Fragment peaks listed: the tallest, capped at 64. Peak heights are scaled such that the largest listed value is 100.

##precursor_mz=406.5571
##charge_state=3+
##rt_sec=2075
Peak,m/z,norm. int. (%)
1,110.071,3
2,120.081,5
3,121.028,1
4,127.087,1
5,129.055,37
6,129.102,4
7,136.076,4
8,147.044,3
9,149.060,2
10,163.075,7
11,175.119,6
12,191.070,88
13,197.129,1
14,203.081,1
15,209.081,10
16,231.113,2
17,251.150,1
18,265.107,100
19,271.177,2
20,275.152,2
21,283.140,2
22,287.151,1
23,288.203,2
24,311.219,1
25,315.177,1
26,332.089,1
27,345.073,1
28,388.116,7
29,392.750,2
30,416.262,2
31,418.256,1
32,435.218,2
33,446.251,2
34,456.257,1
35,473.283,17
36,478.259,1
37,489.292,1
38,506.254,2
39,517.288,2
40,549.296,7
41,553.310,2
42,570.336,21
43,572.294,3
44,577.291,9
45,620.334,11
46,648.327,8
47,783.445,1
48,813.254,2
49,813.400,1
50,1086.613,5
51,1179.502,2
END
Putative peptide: MFRAAAPGQLR
Chance of being right: 99%
Chemical formula: C53H88N18O13S
Calculated monoisotopic mass: 1216.6499 Da
Explained intensity: 27%
Bond coverage: 9 of 10
Protein's organism: Homo sapiens
Observed mass: 1216.649 Da
Peak labels: 570.34 is y5, 473.28 is y4, 620.33 is a6, 577.29 is b5, 648.33 is b6, 549.30 is a5, 175.12 is y1, 120.08 is imm. F, 1086.61 is y10, 435.22 is b3, 283.14 is internal PGQ, 506.25 is b4, 553.31 is y5-NH3, 288.20 is y2, 271.18 is y2-NH3, 416.26 is y3, 446.25 is internal FRAA, 456.26 is y4-NH3, 478.26 is a4, 783.45 is y8

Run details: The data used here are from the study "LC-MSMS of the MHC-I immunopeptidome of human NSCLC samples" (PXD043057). Derived from Homo sapiens. Sample details: material: lung tumor tissue; clinical group: non-small cell lung carcinoma; extract: MHC class I immunoprecipitation (W6/32), eluted peptides. Protease digestion: not performed. The mass spectrometer used for acquisition was orbitrap.